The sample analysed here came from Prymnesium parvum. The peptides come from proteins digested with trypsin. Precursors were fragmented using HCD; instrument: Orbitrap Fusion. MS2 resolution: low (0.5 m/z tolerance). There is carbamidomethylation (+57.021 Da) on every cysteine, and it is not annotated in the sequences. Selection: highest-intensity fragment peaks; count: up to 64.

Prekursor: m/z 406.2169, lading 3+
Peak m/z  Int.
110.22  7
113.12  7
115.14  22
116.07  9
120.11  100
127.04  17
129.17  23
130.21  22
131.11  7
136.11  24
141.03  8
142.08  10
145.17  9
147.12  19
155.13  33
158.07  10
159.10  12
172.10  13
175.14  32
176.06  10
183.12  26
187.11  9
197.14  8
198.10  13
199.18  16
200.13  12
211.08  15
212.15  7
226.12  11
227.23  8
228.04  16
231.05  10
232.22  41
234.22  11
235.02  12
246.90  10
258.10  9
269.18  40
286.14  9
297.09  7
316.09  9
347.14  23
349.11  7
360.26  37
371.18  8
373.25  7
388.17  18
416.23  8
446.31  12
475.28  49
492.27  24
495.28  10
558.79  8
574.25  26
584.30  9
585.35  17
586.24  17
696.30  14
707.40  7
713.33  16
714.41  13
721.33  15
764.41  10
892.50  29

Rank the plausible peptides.
INPGNFVDGRK
Estimated probability: 0.99

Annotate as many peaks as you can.
120.11 = immonium F, 147.12 = y1, 211.08 = b2-NH3, 297.09 = a3, 360.26 = y3, 475.28 = y4, 495.28 = y9²⁺, 574.25 = y5, 721.33 = y6, 892.50 = y8

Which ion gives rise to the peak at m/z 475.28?
m/z 475.28 is y4: the last 4 residues (DGRK), charge 1+.